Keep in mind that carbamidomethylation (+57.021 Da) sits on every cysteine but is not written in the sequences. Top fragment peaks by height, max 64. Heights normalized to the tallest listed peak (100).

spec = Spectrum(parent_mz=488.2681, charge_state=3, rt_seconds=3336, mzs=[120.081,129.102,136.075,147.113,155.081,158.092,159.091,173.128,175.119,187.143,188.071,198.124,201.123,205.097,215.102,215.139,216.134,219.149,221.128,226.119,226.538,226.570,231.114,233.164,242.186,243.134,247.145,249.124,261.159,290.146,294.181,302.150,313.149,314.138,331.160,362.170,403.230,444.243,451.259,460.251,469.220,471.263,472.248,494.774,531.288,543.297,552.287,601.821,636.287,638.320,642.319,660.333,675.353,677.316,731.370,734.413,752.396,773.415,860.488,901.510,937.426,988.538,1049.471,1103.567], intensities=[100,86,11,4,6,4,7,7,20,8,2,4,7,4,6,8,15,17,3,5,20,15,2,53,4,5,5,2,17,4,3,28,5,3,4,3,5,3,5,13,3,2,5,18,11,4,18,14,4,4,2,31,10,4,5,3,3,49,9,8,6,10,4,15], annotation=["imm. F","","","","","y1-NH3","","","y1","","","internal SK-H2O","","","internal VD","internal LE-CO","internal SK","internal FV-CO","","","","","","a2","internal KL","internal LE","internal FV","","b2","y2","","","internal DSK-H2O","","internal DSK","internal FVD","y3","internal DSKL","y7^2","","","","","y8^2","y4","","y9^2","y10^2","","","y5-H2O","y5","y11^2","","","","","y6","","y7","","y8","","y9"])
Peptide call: IFVDSKLEQLDR, probability 99%
Monoisotopic mass: 1461.7827 Da
Matched intensity: 62%
Backbone bonds with an ion: 11 of 11
Protein match: Uncharacterized protein (Ferpe_1950, H9UEQ6)
Stretches of unproven order: none

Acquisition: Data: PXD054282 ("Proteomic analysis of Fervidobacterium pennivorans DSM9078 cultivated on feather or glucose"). Organism: Fervidobacterium pennivorans DSM 9078. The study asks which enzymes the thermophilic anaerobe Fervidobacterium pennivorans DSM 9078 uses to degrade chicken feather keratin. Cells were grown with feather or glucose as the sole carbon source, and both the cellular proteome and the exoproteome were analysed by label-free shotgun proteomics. Recorded for this sample: strain: DSM 9078; genome: CP003260. Protease for the digest: trypsin. Mass spectrometer used: Orbitrap Exploris 480.